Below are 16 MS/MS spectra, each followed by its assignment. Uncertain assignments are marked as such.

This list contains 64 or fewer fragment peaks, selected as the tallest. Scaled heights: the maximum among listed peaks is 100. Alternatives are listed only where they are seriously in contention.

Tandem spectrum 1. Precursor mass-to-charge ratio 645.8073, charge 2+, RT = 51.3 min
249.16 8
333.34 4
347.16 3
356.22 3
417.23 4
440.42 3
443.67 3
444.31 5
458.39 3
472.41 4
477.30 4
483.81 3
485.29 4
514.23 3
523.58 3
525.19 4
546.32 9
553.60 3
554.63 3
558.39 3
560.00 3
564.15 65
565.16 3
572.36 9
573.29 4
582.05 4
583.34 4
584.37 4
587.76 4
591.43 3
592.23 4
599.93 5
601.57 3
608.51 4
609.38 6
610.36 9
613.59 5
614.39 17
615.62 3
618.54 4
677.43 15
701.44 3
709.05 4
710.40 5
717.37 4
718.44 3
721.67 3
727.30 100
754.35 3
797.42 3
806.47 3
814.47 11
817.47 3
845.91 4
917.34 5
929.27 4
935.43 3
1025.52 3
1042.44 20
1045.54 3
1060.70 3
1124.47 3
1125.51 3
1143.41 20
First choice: NLQEEISDLTE (high)
Calculated mass: 1289.5987 Da
Mass error: +1.1 ppm
Observed mass: 1289.600 Da
Order taken from the database: N1-Q3
Labelled peaks:
* 249.16 = y2+
* 477.30 = y4+
* 564.15 = y5+
* 677.43 = y6+
* 806.47 = y7+
* 935.43 = y8+
* 356.22 = b3+
* 485.29 = b4+
* 614.39 = b5+
* 727.30 = b6+
* 814.47 = b7+
* 929.27 = b8+
* 1042.44 = b9+
* 1143.41 = b10+
* 546.32 = y5-H2O+
* 917.34 = y8-H2O+
* 1045.54 = y9-H2O+
* 710.40 = b6-NH3+
* 797.42 = b7-NH3+
* 1025.52 = b9-NH3+
* 565.16 = y5+ iso1

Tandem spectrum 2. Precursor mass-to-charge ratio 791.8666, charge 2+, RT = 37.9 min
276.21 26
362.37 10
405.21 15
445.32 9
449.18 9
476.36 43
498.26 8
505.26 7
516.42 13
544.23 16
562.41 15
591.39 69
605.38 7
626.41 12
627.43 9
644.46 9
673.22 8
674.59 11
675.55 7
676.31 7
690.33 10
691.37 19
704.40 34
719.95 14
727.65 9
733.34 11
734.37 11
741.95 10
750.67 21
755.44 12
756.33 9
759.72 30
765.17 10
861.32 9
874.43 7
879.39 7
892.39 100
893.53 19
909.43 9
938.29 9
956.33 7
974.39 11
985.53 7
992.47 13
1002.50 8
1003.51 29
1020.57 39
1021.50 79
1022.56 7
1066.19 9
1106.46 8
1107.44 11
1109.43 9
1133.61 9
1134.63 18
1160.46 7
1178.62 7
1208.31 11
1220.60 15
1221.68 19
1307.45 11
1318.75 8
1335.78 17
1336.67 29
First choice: M[Oxidation]VDSLQ[Deamidated]TSLDAETR (high)
Calculated mass: 1581.7192 Da
Mass error: -0.4 ppm
Observed mass: 1581.719 Da
Order taken from the database: M1-V2, T7-S8, T13-R14
Labelled peaks:
* 276.21 = y2+
* 405.21 = y3+
* 476.36 = y4+
* 591.39 = y5+
* 704.40 = y6+
* 892.39 = y8+
* 1021.50 = y9+
* 1134.63 = y10+
* 1221.68 = y11+
* 1336.67 = y12+
* 449.18 = b4+
* 562.41 = b5+
* 691.37 = b6+
* 879.39 = b8+
* 992.47 = b9+
* 1107.44 = b10+
* 1178.62 = b11+
* 874.43 = y8-H2O+
* 1003.51 = y9-H2O+
* 1318.75 = y12-H2O+
* 544.23 = b5-H2O+
* 673.22 = b6-H2O+
* 861.32 = b8-H2O+
* 1160.46 = b11-H2O+
* 893.53 = y8+ iso1
* 1022.56 = y9+ iso1

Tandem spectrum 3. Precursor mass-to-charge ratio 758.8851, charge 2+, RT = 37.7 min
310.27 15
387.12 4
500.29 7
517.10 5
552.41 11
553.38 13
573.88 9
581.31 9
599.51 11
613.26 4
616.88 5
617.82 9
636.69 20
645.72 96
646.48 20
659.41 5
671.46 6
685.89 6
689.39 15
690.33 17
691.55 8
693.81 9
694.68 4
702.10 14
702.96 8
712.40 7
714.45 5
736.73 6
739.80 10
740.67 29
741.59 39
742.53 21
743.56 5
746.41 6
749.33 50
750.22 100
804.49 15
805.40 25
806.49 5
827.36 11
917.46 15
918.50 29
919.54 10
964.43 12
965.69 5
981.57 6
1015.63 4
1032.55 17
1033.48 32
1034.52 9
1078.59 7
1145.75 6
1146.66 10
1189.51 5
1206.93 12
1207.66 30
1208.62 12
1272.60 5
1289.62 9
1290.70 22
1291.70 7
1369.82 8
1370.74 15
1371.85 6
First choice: LLGSLDIDHNQ[Deamidated]YK (fairly high); alternatively LLGSLDIDHN[Deamidated]QYK (very low)
Calculated mass: 1515.7569 Da
Mass error: -0.8 ppm
Observed mass: 1515.756 Da
Order taken from the database: G3-S4
Labelled peaks (top candidate):
* 310.27 = y2+
* 553.38 = y4+
* 690.33 = y5+
* 805.40 = y6+
* 918.50 = y7+
* 1033.48 = y8+
* 1146.66 = y9+
* 573.88 = y9++
* 1290.70 = y11+
* 645.72 = y11++
* 599.51 = b6+
* 712.40 = b7+
* 964.43 = b9+
* 1078.59 = b10+
* 1207.66 = b11+
* 1370.74 = b12+
* 685.89 = b12++
* 1015.63 = y8-H2O+
* 1272.60 = y11-H2O+
* 581.31 = b6-H2O+
* 1189.51 = b11-H2O+
* 750.22 = prec-H2O++
* 806.49 = y6+ iso1
* 919.54 = y7+ iso1
* 1034.52 = y8+ iso1
* 1208.62 = b11+ iso1
* 1291.70 = y11+ iso1
* 1371.85 = b12+ iso1

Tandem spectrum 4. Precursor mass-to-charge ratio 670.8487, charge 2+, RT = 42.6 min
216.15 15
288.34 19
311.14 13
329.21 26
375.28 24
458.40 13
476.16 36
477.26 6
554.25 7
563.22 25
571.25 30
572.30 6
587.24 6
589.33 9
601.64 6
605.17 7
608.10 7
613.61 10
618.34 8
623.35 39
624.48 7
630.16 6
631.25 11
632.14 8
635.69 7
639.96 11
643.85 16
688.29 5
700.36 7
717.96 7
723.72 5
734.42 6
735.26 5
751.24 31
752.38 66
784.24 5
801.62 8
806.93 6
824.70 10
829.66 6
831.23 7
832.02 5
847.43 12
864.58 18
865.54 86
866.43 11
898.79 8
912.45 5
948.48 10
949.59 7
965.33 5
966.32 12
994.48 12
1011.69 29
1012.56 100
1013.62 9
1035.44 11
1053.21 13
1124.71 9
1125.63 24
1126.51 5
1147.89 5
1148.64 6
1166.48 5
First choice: NTLFLQ[Deamidated]M[Oxidation]TSLR (medium); alternatively NTLFLQ[Deamidated]M[Oxidation]TSIR (very low)
Observed mass: 1339.683 Da
Labelled peaks (top candidate):
* 288.34 = y2+
* 375.28 = y3+
* 623.35 = y5+
* 752.38 = y6+
* 865.54 = y7+
* 1012.56 = y8+
* 1125.63 = y9+
* 216.15 = b2+
* 329.21 = b3+
* 589.33 = b5+
* 1166.48 = b10+
* 734.42 = y6-H2O+
* 994.48 = y8-H2O+
* 311.14 = b3-H2O+
* 700.36 = b6-H2O+
* 948.48 = b8-H2O+
* 1035.44 = b9-H2O+
* 1148.64 = b10-H2O+
* 458.40 = b4-H2O+ or y4-H2O+
* 476.16 = b4+ or y4+
* 847.43 = b7-H2O+ or y7-H2O+
* 624.48 = y5+ iso1
* 866.43 = y7+ iso1
* 1013.62 = y8+ iso1
* 1126.51 = y9+ iso1

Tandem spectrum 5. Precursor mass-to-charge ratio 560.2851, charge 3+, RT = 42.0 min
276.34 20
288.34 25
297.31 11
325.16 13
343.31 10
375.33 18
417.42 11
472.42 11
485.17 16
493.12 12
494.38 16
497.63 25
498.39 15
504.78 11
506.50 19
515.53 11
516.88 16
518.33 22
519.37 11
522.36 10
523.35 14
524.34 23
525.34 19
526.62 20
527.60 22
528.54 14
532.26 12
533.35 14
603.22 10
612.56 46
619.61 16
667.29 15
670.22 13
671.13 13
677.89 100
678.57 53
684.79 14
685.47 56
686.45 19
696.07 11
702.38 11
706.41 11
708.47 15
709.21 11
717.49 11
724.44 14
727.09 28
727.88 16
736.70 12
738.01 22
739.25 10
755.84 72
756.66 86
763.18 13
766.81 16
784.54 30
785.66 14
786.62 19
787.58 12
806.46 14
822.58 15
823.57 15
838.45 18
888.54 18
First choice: APGVMDNPLVMHQ[Deamidated]LR (fairly high)
Calculated mass: 1677.8331 Da
Mass error: +0.2 ppm
Observed mass: 1677.833 Da
Order taken from the database: A1-P2, G3-V4, D6-L9, M11-H12, L14-R15
Labelled peaks:
* 288.34 = y2+
* 417.42 = y3+
* 685.47 = y5+
* 784.54 = y6+
* 612.56 = y10++
* 677.89 = y11++
* 755.84 = y13++
* 325.16 = b4+
* 343.31 = b7++ or y5++
* 686.45 = y5+ iso1
* 785.66 = y6+ iso1

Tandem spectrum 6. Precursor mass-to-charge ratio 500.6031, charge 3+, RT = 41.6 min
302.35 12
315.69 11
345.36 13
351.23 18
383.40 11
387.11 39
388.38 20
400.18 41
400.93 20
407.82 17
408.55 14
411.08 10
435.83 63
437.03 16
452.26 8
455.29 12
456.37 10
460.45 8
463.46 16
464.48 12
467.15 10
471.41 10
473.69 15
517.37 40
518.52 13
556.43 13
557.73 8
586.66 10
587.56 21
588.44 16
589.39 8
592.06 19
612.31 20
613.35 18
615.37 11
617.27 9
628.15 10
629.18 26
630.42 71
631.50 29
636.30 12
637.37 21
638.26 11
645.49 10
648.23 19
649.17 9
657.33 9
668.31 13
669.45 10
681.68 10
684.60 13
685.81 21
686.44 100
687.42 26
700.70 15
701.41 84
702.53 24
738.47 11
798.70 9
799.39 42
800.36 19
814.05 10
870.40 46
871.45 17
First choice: IEDEQALALQ[Deamidated]LQK (medium); alternatively IEDEQALALQLQ[Deamidated]K (very low)
Observed mass: 1498.787 Da
Labelled peaks (top candidate):
* 388.38 = y3+
* 517.37 = y4+
* 630.42 = y5+
* 701.41 = y6+
* 351.23 = y6++
* 407.82 = y7++
* 615.37 = b5+
* 686.44 = b6+
* 799.39 = b7+
* 400.18 = b7++
* 870.40 = b8+
* 435.83 = b8++
* 518.52 = y4+ iso1
* 631.50 = y5+ iso1
* 687.42 = b6+ iso1
* 702.53 = y6+ iso1
* 800.36 = b7+ iso1
* 871.45 = b8+ iso1

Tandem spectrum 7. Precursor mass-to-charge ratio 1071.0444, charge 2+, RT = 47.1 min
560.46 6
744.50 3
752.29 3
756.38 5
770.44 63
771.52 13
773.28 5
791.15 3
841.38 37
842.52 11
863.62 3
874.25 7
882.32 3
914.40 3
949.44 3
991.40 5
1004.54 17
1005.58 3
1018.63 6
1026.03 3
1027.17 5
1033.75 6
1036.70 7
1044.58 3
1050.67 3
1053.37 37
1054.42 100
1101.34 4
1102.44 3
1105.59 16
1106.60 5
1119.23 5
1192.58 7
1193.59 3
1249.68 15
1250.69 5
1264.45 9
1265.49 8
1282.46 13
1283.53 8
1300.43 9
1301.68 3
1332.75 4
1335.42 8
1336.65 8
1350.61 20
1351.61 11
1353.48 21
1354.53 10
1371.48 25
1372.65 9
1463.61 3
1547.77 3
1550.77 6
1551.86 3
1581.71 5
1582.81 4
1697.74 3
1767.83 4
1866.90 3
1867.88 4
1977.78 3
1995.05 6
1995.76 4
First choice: SLNEFSITGSTYAPIGEVQK (high)
Calculated mass: 2140.0688 Da
Mass error: +2.5 ppm
Observed mass: 2140.074 Da
Order taken from the database: S1-E4, P14-I15, G16-E17
Labelled peaks:
* 560.46 = y5+
* 770.44 = y7+
* 841.38 = y8+
* 1004.54 = y9+
* 1105.59 = y10+
* 1192.58 = y11+
* 1249.68 = y12+
* 1350.61 = y13+
* 1463.61 = y14+
* 1550.77 = y15+
* 1697.74 = y16+
* 949.44 = b9+
* 1300.43 = b12+
* 1371.48 = b13+
* 1581.71 = b15+
* 1767.83 = b17+
* 1866.90 = b18+
* 1995.05 = b19+
* 752.29 = y7-H2O+
* 1332.75 = y13-H2O+
* 773.28 = b7-H2O+
* 1282.46 = b12-H2O+
* 1353.48 = b13-H2O+
* 1977.78 = b19-NH3+
* 771.52 = y7+ iso1
* 842.52 = y8+ iso1
* 1005.58 = y9+ iso1
* 1106.60 = y10+ iso1
* 1193.59 = y11+ iso1
* 1250.69 = y12+ iso1
* 1351.61 = y13+ iso1
* 1354.53 = b13-H2O+ iso1
* 1372.65 = b13+ iso1
* 1551.86 = y15+ iso1
* 1582.81 = b15+ iso1
* 1867.88 = b18+ iso1

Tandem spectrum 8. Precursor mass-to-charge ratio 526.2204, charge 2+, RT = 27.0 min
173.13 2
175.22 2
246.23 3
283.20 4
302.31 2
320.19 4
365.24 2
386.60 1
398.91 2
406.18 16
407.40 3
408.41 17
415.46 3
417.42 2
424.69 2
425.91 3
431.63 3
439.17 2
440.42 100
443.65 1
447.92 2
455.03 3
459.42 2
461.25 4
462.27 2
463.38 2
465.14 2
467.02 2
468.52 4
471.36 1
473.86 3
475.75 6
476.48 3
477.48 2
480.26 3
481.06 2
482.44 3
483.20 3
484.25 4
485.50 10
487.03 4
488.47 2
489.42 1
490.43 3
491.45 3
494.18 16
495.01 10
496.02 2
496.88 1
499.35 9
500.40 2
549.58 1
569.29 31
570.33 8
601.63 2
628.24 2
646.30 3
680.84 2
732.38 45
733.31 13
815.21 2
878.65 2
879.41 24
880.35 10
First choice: TAM[Oxidation]YYC[Carbamidomethyl]AR (high)
Calculated mass: 1050.4263 Da
Mass error: -0.0 ppm
Observed mass: 1050.426 Da
Order taken from the database: A7-R8
Labelled peaks:
* 246.23 = y2+
* 406.18 = y3+
* 569.29 = y4+
* 732.38 = y5+
* 879.41 = y6+
* 440.42 = y6++
* 475.75 = y7++
* 320.19 = b3+
* 483.20 = b4+
* 646.30 = b5+
* 570.33 = y4+ iso1
* 733.31 = y5+ iso1
* 880.35 = y6+ iso1

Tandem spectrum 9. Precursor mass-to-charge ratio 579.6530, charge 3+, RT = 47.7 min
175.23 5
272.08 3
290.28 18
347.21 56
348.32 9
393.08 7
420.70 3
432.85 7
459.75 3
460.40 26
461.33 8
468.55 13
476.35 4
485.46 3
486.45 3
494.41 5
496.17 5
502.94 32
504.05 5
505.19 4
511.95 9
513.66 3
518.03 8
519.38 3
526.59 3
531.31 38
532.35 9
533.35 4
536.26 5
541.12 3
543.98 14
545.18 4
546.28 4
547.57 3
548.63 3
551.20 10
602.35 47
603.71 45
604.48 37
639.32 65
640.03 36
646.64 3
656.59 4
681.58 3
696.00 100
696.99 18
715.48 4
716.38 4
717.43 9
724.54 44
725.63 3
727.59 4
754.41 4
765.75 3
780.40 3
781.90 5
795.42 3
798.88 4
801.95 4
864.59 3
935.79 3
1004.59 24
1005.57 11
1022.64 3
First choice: [Carbamidomethyl]-RVIQYFASIAAIGDR (medium)
Observed mass: 1735.937 Da
Labelled peaks:
* 175.23 = y1+
* 290.28 = y2+
* 347.21 = y3+
* 460.40 = y4+
* 531.31 = y5+
* 602.35 = y6+
* 715.48 = y7+
* 656.59 = y12++
* 717.43 = b5+
* 864.59 = b6+
* 432.85 = b6++
* 468.55 = b7++
* 1022.64 = b8+
* 511.95 = b8++
* 603.71 = b10++
* 639.32 = b11++
* 696.00 = b12++
* 724.54 = b13++
* 1004.59 = b8-H2O+
* 502.94 = b8-H2O++
* 461.33 = y4+ iso1
* 532.35 = y5+ iso1
* 1005.57 = b8-H2O+ iso1

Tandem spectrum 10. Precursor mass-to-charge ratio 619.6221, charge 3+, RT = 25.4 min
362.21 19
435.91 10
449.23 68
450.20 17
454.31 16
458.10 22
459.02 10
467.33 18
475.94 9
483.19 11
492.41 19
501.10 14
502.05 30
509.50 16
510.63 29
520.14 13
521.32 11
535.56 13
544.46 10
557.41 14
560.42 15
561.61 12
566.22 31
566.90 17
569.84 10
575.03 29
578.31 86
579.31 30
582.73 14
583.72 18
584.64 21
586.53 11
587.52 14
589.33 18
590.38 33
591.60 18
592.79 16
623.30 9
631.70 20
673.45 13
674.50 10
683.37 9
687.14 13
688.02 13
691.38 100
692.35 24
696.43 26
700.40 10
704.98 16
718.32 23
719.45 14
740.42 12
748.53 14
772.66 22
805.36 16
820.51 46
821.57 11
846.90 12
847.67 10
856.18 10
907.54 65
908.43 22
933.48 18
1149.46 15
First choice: [Carbamidomethyl]-QKYEESQSELESSQK (very low); alternatively QK[Carbamidomethyl]YEESQSELESSQK (very low); alternatively QKYE[Carbamidomethyl]ESQSELESSQK (very low)
Observed mass: 1855.844 Da
Labelled peaks (top candidate):
* 362.21 = y3+
* 449.23 = y4+
* 578.31 = y5+
* 691.38 = y6+
* 820.51 = y7+
* 907.54 = y8+
* 454.31 = y8++
* 772.66 = y13++
* 475.94 = b7++
* 583.72 = b9++
* 704.98 = b11++
* 748.53 = b12++
* 856.18 = b14++
* 589.33 = b4-NH3+
* 718.32 = b5-NH3+
* 805.36 = b6-NH3+
* 450.20 = y4+ iso1
* 579.31 = y5+ iso1
* 692.35 = y6+ iso1
* 719.45 = b5-NH3+ iso1
* 821.57 = y7+ iso1
* 908.43 = y8+ iso1

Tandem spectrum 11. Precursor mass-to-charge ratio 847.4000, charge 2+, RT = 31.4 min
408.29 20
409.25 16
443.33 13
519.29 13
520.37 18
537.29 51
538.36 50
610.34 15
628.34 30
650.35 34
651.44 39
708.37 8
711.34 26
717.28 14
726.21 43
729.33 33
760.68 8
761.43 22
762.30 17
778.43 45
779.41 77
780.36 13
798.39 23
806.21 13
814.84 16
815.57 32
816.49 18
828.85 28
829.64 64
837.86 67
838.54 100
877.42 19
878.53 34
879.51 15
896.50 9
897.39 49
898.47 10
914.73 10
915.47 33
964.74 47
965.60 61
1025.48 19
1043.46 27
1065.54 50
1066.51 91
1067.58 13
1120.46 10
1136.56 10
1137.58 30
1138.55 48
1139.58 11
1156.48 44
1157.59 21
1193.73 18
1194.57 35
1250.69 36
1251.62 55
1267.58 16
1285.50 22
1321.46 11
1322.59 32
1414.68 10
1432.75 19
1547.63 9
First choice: LEEAGGATSVQIEM[Oxidation]N[Deamidated]K (high)
Calculated mass: 1692.7876 Da
Mass error: -1.3 ppm
Observed mass: 1692.785 Da
Order taken from the database: L1-E2
Labelled peaks:
* 651.44 = y5+
* 779.41 = y6+
* 878.53 = y7+
* 965.60 = y8+
* 1066.51 = y9+
* 1137.58 = y10+
* 1194.57 = y11+
* 1251.62 = y12+
* 1322.59 = y13+
* 726.21 = y14++
* 443.33 = b4+
* 628.34 = b7+
* 729.33 = b8+
* 915.47 = b10+
* 1043.46 = b11+
* 1156.48 = b12+
* 1285.50 = b13+
* 1432.75 = b14+
* 1547.63 = b15+
* 761.43 = y6-H2O+
* 1120.46 = y10-NH3+
* 610.34 = b7-H2O+
* 711.34 = b8-H2O+
* 798.39 = b9-H2O+
* 897.39 = b10-H2O+
* 1025.48 = b11-H2O+
* 1138.55 = b12-H2O+
* 1267.58 = b13-H2O+
* 1414.68 = b14-H2O+
* 838.54 = prec-H2O++
* 780.36 = y6+ iso1
* 879.51 = y7+ iso1
* 898.47 = b10-H2O+ iso1
* 1067.58 = y9+ iso1
* 1157.59 = b12+ iso1

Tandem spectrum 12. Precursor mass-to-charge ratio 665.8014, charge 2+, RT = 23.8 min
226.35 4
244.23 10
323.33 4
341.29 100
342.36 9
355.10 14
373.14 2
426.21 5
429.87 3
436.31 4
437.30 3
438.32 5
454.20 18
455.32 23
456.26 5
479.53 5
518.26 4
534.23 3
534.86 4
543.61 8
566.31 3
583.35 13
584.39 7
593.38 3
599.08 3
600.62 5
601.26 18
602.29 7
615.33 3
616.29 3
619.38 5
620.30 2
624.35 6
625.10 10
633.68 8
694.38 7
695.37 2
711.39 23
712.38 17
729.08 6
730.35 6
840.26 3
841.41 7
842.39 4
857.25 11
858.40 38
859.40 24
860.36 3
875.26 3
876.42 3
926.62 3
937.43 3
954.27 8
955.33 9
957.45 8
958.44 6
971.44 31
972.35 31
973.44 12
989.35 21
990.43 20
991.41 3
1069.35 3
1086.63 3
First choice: EDQVM[Oxidation]QQN[Deamidated]PPK (medium); alternatively EDQVM[Oxidation]QQ[Deamidated]NPPK (very low); alternatively EDQVM[Oxidation]Q[Deamidated]QNPPK (very low)
Observed mass: 1329.588 Da
Labelled peaks (top candidate):
* 244.23 = y2+
* 341.29 = y3+
* 456.26 = y4+
* 712.38 = y6+
* 859.40 = y7+
* 1086.63 = y9+
* 373.14 = b3+
* 619.38 = b5+
* 990.43 = b8+
* 323.33 = y3-H2O+
* 438.32 = y4-H2O+
* 566.31 = y5-H2O+
* 694.38 = y6-H2O+
* 841.41 = y7-H2O+
* 355.10 = b3-H2O+
* 454.20 = b4-H2O+
* 455.32 = b4-NH3+
* 601.26 = b5-H2O+
* 730.35 = b6-NH3+
* 858.40 = b7-NH3+
* 620.30 = b5+ iso1
* 860.36 = y7+ iso1
* 991.41 = b8+ iso1

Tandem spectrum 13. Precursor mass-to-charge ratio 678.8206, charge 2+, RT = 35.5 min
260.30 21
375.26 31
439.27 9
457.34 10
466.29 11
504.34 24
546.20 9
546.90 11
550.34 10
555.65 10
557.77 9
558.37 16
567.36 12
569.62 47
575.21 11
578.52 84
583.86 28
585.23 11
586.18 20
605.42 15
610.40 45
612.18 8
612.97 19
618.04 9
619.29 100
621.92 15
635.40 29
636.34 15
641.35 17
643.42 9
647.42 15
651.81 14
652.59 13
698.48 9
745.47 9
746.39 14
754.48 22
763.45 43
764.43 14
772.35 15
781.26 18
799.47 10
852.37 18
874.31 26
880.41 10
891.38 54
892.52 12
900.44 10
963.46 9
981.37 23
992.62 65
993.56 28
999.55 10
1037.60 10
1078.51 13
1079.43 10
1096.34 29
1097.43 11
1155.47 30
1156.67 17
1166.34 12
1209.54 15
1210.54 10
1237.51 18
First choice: LSYTQQMEDLK at M+1 (fairly high)
Calculated mass: 1354.6439 Da
Observed mass: 1355.627 Da (M+1 peak)
Order taken from the database: none
Labelled peaks:
* 260.30 = y2+
* 375.26 = y3+
* 504.34 = y4+
* 635.40 = y5+
* 763.45 = y6+
* 891.38 = y7+
* 992.62 = y8+
* 1155.47 = y9+
* 578.52 = y9++
* 621.92 = y10++
* 852.37 = b7+
* 981.37 = b8+
* 1096.34 = b9+
* 1209.54 = b10+
* 746.39 = y6-NH3+
* 963.46 = b8-H2O+
* 1078.51 = b9-H2O+
* 636.34 = y5+ iso1
* 764.43 = y6+ iso1
* 892.52 = y7+ iso1
* 993.56 = y8+ iso1
* 1097.43 = b9+ iso1
* 1156.67 = y9+ iso1
* 1210.54 = b10+ iso1

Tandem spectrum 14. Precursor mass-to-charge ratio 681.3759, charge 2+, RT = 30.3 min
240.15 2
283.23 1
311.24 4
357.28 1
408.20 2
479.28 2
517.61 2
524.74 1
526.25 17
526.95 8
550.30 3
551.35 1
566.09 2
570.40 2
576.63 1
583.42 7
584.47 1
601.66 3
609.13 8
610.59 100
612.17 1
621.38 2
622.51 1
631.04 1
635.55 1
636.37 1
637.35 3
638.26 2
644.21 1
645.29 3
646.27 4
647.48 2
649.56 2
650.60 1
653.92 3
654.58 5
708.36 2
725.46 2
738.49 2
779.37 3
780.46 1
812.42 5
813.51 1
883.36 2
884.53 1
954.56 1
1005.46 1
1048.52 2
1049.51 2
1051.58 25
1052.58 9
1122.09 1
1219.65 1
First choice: AAPAPAASAAPEPLK (high)
Calculated mass: 1360.7351 Da
Mass error: +1.6 ppm
Observed mass: 1360.737 Da
Order taken from the database: P3-A4, P5-A7, P11-K15
Labelled peaks:
* 583.42 = y5+
* 654.58 = y6+
* 725.46 = y7+
* 812.42 = y8+
* 1051.58 = y11+
* 526.25 = y11++
* 610.59 = y13++
* 311.24 = b4+
* 550.30 = b7+
* 779.37 = b10+
* 551.35 = b7+ iso1
* 584.47 = y5+ iso1
* 780.46 = b10+ iso1
* 813.51 = y8+ iso1
* 1052.58 = y11+ iso1

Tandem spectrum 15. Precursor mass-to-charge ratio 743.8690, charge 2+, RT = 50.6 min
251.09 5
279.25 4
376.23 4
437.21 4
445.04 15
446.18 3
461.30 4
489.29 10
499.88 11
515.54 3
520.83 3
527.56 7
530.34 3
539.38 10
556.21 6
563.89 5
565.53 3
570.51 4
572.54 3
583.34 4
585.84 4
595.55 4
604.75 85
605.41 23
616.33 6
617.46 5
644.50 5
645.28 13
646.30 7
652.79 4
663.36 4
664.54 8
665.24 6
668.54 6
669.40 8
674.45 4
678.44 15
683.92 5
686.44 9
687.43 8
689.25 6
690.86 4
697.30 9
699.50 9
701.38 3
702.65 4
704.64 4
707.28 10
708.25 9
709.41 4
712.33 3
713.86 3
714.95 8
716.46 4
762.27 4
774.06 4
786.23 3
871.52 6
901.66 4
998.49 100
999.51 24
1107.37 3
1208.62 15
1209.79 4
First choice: DYPLPDVAHVTM[Oxidation]L (high)
Calculated mass: 1485.7174 Da
Mass error: +4.1 ppm
Observed mass: 1485.723 Da
Order taken from the database: Y2-P3, P5-D6, V7-A8, H9-M12
Labelled peaks:
* 616.33 = y5+
* 998.49 = y9+
* 499.88 = y9++
* 686.44 = y12++
* 376.23 = b3+
* 489.29 = b4+
* 701.38 = b6+
* 871.52 = b8+
* 678.44 = b12++
* 669.40 = y6-H2O+
* 251.09 = a2+
* 604.75 = y11++ or b11++
* 1208.62 = y11+ or b11+
* 999.51 = y9+ iso1

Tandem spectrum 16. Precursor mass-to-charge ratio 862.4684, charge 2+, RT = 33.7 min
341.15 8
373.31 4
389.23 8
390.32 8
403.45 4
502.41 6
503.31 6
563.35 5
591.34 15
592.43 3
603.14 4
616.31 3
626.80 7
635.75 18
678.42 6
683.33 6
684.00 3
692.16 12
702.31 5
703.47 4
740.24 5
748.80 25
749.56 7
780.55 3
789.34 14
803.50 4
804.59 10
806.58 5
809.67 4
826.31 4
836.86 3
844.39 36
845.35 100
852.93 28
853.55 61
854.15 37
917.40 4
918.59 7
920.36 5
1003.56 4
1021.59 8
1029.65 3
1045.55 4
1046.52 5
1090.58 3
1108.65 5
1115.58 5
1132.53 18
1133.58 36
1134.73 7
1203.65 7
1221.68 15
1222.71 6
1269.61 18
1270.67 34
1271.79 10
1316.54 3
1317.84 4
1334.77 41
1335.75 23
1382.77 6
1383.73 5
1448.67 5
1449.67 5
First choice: VQLLHSQNTSLINQ[Deamidated]K (medium); alternatively VQLLHSQNTSLIN[Deamidated]QK (very low)
Observed mass: 1722.922 Da
Labelled peaks (top candidate):
* 503.31 = y4+
* 616.31 = y5+
* 703.47 = y6+
* 804.59 = y7+
* 918.59 = y8+
* 1046.52 = y9+
* 1133.58 = y10+
* 1270.67 = y11+
* 635.75 = y11++
* 748.80 = y13++
* 341.15 = b3+
* 591.34 = b5+
* 678.42 = b6+
* 806.58 = b7+
* 1021.59 = b9+
* 1108.65 = b10+
* 1221.68 = b11+
* 1334.77 = b12+
* 1448.67 = b13+
* 1115.58 = y10-H2O+
* 1003.56 = b9-H2O+
* 1090.58 = b10-H2O+
* 1203.65 = b11-H2O+
* 1317.84 = b12-NH3+
* 563.35 = a5+
* 789.34 = b7-NH3+ or b14++
* 853.55 = prec-H2O++
* 592.43 = b5+ iso1
* 1134.73 = y10+ iso1
* 1222.71 = b11+ iso1
* 1271.79 = y11+ iso1
* 1335.75 = b12+ iso1
* 1449.67 = b13+ iso1

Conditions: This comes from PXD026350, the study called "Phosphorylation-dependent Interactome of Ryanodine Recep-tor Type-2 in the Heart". The sample was sourced from Mus musculus. Experimental condition: material: heart ventricle lysate; treatment: IgG isotype control antibody. The proteins were cleaved with trypsin. Instrument = LTQ Orbitrap Discovery; fragmentation = CID. Fragment tolerance: 0.5 m/z.